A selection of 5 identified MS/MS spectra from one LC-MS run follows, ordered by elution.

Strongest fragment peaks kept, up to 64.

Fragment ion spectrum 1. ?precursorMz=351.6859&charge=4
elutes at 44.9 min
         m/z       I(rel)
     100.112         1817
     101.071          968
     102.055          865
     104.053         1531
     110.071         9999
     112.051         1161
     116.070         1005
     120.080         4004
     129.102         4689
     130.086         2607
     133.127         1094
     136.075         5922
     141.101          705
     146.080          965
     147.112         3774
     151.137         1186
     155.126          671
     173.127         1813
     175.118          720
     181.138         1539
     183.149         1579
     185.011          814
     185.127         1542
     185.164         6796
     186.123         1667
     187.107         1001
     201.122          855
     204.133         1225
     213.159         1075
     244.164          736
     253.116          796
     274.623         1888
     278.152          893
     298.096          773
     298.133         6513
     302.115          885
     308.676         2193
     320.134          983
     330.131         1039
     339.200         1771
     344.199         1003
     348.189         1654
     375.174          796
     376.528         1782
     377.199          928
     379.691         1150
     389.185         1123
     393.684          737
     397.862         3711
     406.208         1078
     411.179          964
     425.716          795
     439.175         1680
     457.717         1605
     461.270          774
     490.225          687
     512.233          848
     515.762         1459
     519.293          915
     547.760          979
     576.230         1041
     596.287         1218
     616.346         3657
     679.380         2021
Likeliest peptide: VLPGM[Oxidation]HHPIQMK (confident)
Matched peaks:
* 101.071 = imm. Q
* 104.053 = imm. M
* 110.071 = imm. H
* 129.102 = y1-H2O
* 130.086 = y1-NH3
* 147.112 = y1
* 185.164 = a2
* 213.159 = b2
* 278.152 = y2
* 302.115 = internal PGM[Oxidation]
* 308.676 = y5++
* 339.200 = internal PIQ
* 389.185 = y3-NH3
* 397.862 = y10+++
* 406.208 = y3
* 439.175 = internal PGM[Oxidation]H
* 515.762 = y9-CH4SO++
* 519.293 = y4
* 547.760 = y9++
* 576.230 = internal PGM[Oxidation]HH
* 596.287 = y10++
* 616.346 = y5

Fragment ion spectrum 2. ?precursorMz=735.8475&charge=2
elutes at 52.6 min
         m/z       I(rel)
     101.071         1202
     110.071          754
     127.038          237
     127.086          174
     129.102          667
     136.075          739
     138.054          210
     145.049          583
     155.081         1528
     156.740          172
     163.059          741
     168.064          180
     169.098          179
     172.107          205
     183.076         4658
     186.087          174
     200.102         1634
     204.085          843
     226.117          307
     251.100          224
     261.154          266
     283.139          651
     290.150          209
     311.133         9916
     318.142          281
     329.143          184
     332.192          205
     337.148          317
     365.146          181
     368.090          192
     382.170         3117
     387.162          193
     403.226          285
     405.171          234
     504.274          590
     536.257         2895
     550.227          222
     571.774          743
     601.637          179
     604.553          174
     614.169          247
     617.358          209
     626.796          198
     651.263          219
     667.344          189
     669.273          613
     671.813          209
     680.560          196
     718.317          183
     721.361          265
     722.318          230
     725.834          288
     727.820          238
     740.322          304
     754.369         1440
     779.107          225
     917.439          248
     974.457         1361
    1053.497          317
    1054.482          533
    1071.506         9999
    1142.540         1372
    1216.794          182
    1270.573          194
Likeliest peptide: [Acetyl]-TGQAPGYSYTAANK (confident)
Matched peaks:
* 101.071 = imm. Q
* 127.086 = internal PG-CO
* 129.102 = y1-H2O
* 136.075 = imm. Y
* 155.081 = internal PG
* 169.098 = internal AP
* 172.107 = internal QA-CO
* 183.076 = b2-H2O
* 186.087 = internal GQ
* 200.102 = internal QA
* 226.117 = internal APG
* 251.100 = internal YS
* 261.154 = y2
* 311.133 = b3-H2O
* 318.142 = internal PGY
* 329.143 = b3
* 332.192 = y3
* 382.170 = b4-H2O
* 403.226 = y4
* 405.171 = internal PGYS
* 504.274 = y5
* 536.257 = y10++
* 571.774 = y11++
* 626.796 = y12-H2O++
* 667.344 = y6
* 754.369 = y7
* 917.439 = y8
* 974.457 = y9
* 1053.497 = y10-H2O
* 1054.482 = y10-NH3
* 1071.506 = y10
* 1142.540 = y11

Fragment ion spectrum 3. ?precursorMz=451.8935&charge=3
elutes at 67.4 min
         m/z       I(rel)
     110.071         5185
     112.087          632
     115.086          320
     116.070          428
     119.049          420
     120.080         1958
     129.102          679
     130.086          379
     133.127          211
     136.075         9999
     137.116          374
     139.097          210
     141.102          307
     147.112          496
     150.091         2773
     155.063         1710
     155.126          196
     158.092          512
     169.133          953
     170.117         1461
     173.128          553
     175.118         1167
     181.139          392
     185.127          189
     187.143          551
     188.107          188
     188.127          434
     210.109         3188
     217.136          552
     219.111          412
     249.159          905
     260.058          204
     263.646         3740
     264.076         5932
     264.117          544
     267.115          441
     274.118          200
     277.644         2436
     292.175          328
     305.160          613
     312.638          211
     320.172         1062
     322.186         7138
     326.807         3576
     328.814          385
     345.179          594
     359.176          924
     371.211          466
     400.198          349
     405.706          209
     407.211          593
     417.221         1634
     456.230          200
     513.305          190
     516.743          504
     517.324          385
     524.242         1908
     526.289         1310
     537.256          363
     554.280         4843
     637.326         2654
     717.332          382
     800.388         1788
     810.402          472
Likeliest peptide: RYPHYLSDFR (confident)
Matched peaks:
* 110.071 = imm. H
* 112.087 = imm. R-NH3
* 120.080 = imm. F
* 136.075 = imm. Y
* 158.092 = y1-NH3
* 175.118 = y1
* 219.111 = y3++
* 277.644 = b4++
* 292.175 = a2
* 305.160 = y2-NH3
* 320.172 = b2
* 322.186 = y2
* 359.176 = b5++
* 400.198 = b3-NH3
* 417.221 = b3
* 516.743 = b8++
* 524.242 = y4
* 526.289 = a4
* 537.256 = b4-NH3
* 554.280 = b4
* 637.326 = y5
* 800.388 = y6

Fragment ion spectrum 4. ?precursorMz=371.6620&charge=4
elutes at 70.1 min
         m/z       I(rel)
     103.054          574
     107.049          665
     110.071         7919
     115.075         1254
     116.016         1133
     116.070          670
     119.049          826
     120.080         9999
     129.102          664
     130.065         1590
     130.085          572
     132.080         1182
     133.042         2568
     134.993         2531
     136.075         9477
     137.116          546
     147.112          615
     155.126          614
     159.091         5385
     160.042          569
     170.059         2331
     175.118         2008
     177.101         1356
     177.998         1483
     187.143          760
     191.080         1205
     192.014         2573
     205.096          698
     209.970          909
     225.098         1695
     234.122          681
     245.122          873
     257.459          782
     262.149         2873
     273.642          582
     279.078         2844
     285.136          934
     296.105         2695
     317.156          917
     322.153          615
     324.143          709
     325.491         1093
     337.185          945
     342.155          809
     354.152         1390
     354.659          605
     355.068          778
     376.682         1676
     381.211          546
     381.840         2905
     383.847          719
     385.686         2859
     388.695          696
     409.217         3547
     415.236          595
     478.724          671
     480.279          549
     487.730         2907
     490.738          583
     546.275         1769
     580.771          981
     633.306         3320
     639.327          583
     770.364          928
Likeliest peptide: C[Carbamidomethyl]YWGFHSHFSR (confident)
Matched peaks:
* 110.071 = imm. H
* 120.080 = imm. F
* 133.042 = a1
* 136.075 = imm. Y
* 159.091 = imm. W
* 175.118 = y1
* 177.101 = internal GF-CO
* 205.096 = internal GF
* 225.098 = internal HS
* 245.122 = y2-NH3
* 257.459 = y6+++
* 262.149 = y2
* 273.642 = y4++
* 296.105 = a2
* 317.156 = y5++
* 325.491 = y8+++
* 342.155 = internal GFH
* 376.682 = y6-H2O++
* 385.686 = y6++
* 409.217 = y3
* 478.724 = y8-H2O++
* 487.730 = y8++
* 546.275 = y4
* 580.771 = y9++
* 633.306 = y5
* 770.364 = y6

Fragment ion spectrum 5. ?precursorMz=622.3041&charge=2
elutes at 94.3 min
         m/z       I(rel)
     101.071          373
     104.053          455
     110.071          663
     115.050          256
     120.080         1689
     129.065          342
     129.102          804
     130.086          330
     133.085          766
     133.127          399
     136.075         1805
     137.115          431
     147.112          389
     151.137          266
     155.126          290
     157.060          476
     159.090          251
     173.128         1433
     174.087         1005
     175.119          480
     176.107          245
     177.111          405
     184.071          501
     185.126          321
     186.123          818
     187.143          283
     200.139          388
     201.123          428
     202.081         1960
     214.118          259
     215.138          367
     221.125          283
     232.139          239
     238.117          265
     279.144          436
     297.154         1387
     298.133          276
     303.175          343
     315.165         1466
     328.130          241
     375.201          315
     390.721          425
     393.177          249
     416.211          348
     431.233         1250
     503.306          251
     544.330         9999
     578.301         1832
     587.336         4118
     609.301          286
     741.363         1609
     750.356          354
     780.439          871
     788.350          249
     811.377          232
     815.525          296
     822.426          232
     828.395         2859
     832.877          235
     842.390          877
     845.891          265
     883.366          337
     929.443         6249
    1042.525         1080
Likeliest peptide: NSITSYFGAAGR (confident)
Matched peaks:
* 101.071 = internal GA-CO
* 120.080 = imm. F
* 129.065 = internal GA
* 136.075 = imm. Y
* 173.128 = internal SI-CO
* 174.087 = a2
* 175.119 = y1
* 184.071 = b2-H2O
* 187.143 = internal IT-CO
* 201.123 = internal SI
* 202.081 = b2
* 215.138 = internal IT
* 232.139 = y2
* 297.154 = b3-H2O
* 303.175 = y3
* 315.165 = b3
* 416.211 = b4
* 431.233 = y5
* 578.301 = y6
* 741.363 = y7
* 828.395 = y8
* 929.443 = y9
* 1042.525 = y10

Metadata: The material is from Homo sapiens. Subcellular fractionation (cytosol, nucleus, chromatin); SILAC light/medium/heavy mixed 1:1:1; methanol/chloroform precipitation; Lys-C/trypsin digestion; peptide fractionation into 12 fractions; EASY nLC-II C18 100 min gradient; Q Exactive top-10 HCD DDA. Proteolysis: trypsin. For these spectra the fragmentation method was HCD.